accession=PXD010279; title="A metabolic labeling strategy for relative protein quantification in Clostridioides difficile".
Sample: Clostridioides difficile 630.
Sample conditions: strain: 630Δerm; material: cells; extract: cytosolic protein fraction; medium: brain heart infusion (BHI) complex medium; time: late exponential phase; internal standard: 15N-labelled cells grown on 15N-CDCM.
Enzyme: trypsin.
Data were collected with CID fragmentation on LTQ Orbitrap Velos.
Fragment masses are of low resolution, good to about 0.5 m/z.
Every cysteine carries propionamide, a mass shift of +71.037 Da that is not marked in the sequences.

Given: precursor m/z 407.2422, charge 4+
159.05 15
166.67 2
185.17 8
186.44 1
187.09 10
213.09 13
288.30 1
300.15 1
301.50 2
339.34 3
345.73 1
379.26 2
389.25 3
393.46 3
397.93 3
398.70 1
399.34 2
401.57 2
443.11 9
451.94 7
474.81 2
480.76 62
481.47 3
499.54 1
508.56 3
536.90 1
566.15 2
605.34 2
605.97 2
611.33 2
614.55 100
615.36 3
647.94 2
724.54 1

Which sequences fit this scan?
SVLVPDLVLDKDGKK
P(correct): 99%

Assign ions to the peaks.
y11²⁺: 614.55
y13³⁺: 480.76
a2: 159.05
b2: 187.09
y12³⁺ or y8-H2O²⁺: 443.11
y8²⁺: 451.94
y7-H2O²⁺: 393.46
y9²⁺: 508.56
y9³⁺: 339.34
y11-H2O²⁺: 605.34

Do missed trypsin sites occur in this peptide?
2; cleavage was missed after K11 and K14.

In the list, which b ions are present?
b2.

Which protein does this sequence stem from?
Isoleucine--tRNA ligase (ileS, Q182V2), residues 578 to 592.

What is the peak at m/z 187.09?
m/z 187.09 is identified as b2, representing the first 2 residues (SV), charge 1+.